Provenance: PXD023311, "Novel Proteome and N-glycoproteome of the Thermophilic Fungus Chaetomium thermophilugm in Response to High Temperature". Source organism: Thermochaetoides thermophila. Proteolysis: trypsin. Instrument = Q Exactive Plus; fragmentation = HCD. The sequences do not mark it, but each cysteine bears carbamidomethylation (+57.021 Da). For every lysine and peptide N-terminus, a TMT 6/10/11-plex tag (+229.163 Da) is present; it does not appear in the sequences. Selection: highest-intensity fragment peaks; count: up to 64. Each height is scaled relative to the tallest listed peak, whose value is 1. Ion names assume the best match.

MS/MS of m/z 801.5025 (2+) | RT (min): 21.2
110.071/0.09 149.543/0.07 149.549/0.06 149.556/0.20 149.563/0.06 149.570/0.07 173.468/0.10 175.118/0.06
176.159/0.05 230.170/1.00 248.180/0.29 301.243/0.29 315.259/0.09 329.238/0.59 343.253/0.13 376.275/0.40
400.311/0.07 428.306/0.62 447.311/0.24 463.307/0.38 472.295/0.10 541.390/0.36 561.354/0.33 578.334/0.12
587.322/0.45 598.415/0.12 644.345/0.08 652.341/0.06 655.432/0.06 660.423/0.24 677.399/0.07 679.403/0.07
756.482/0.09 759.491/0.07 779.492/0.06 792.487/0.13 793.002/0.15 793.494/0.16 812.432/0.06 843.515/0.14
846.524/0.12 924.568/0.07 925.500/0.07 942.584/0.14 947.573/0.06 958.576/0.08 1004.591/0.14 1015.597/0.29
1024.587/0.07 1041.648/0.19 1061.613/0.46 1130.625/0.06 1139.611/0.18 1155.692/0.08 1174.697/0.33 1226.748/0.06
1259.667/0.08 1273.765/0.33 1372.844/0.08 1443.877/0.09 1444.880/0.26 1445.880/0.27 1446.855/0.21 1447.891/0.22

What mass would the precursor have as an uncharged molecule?
1600.990 Da, calculated as (m/z − 1.00728) × 2.

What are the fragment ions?
376.275 is y_1+ +K | 447.311 is y_2+ +A | 561.354 is y_3+ +N | 660.423 is y_4+ +V | 759.491 is y_5+ +V | 846.524 is y_6+ +S | 947.573 is y_7+ +T | 1004.591 is y_8+ +G | 1061.613 is y_9+ +G | 1174.697 is y_10+ +L | 1273.765 is y_11+ +V | 329.238 is b_1+ +V | 428.306 is b_2+ +V | 541.390 is b_3+ +L | 598.415 is b_4+ +G | 655.432 is b_5+ +G | 756.482 is b_6+ +T | 843.515 is b_7+ +S | 942.584 is b_8+ +V | 1041.648 is b_9+ +V | 1155.692 is b_10+ +N | 924.568 is b_8-H2O+ | 301.243 is a_1+ | 400.311 is a_2+ | 230.170 is intact tag

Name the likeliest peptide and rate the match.
1. VVLGGTSVVNAK (99%)

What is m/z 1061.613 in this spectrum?
m/z 1061.613 is y_9+: the last 9 residues (GGTSVVNAK), charge 1+.

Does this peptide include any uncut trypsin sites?
Count: 0.